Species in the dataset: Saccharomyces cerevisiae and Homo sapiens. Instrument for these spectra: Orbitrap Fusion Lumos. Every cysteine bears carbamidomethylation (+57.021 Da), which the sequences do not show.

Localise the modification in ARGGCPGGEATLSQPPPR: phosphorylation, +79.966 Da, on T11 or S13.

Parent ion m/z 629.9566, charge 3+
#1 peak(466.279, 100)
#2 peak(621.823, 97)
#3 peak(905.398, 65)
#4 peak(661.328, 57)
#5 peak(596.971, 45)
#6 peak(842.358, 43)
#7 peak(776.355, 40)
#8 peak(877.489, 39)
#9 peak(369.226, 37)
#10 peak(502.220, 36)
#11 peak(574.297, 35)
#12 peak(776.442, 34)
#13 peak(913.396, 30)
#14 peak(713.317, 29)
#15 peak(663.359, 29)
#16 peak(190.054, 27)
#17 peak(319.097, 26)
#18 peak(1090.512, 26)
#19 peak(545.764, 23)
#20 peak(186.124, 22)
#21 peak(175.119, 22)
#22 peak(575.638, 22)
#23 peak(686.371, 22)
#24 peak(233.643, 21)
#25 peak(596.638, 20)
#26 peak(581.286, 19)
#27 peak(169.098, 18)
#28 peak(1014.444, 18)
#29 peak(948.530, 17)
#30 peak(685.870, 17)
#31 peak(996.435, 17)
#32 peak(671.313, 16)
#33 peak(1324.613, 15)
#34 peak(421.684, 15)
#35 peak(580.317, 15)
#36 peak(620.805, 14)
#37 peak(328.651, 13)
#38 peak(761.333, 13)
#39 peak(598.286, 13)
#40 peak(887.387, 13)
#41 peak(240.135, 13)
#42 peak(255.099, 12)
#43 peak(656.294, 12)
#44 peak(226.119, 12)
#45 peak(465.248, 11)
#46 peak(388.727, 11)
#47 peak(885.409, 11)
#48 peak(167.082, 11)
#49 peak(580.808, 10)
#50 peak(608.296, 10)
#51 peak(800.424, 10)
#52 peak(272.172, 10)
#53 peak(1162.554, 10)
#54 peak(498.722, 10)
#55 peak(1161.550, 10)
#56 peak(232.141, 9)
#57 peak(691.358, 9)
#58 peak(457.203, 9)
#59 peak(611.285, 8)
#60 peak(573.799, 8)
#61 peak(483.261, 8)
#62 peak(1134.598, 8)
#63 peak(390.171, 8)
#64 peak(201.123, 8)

y6 at 761.333 and b11 at 1014.444 will fit S13 but will not fit T11. The modified residue is S13: ARGGCPGGEATLS(ph)QPPPR.

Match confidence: confident
Assigned peaks:
y1: 175.119
internal-QP: 226.119
y4^2: 233.643
y2: 272.172
b7^2: 328.651
y3: 369.226
y7-98^2: 388.727
b9^2: 421.684
b10^2: 457.203
y4: 466.279
b11-18^2: 498.722
b5: 502.220
b7: 656.294
y6-98: 663.359
b8: 713.317
y6: 761.333
y7-98: 776.442
b9: 842.358
y8-98: 877.489
a10: 885.409
b10: 913.396
y9-98: 948.530
b11-18: 996.435
b11: 1014.444
y11-98: 1134.598
b14-98: 1324.613